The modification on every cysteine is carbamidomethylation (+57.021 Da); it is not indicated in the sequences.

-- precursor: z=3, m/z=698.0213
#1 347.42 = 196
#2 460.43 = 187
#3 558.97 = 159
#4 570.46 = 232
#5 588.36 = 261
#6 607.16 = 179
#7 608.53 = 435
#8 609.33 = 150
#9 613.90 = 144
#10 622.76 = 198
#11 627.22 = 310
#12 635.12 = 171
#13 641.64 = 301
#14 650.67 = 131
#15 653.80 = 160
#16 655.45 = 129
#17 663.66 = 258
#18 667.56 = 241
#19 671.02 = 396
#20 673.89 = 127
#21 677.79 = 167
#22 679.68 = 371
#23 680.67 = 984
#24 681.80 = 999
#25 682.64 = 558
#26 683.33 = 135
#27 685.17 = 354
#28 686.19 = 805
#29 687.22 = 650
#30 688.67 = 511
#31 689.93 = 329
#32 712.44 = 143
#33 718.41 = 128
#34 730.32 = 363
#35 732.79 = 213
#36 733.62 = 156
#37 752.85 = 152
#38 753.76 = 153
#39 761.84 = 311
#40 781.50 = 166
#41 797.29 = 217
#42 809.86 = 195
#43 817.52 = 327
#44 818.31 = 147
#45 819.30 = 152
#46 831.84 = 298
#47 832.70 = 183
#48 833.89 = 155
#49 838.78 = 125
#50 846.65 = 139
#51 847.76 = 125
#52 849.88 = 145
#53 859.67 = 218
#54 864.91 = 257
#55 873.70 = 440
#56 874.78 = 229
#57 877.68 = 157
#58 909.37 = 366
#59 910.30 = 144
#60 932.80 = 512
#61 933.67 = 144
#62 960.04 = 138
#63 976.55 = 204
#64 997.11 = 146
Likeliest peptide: ASAATWAAFVDGLQDGALATR, probable, 90%
Calculated monoisotopic mass: 2091.0385 Da
Error: +1.7 ppm
Intensity explained: 24%
Cleavages seen: 7 of 20
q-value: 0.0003
Measured neutral mass: 2091.042 Da
Residues the ladder does not order: A1-A8, D11-G16, T20-R21
Interpreted peaks: [(347.42, "y3+"), (460.43, "y4+"), (558.97, "y11++"), (608.53, "y12++"), (681.80, "y13++"), (730.32, "b8+"), (976.55, "b10+"), (781.50, "b16++"), (873.70, "b18++"), (909.37, "b19++"), (712.44, "b8-H2O+"), (588.36, "y6+ or b6+"), (752.85, "b15++ or y15++")]

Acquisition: Organism of origin: Selaginella moellendorffii. Conditions of this sample: run type: fraction series; material: green tissue; extract: native protein extract, size exclusion chromatography; fraction: SEC fraction 30. Protease: trypsin. Measurements were performed with Orbitrap Fusion Lumos as the instrument. Expect fragment mass errors of up to 0.5 m/z.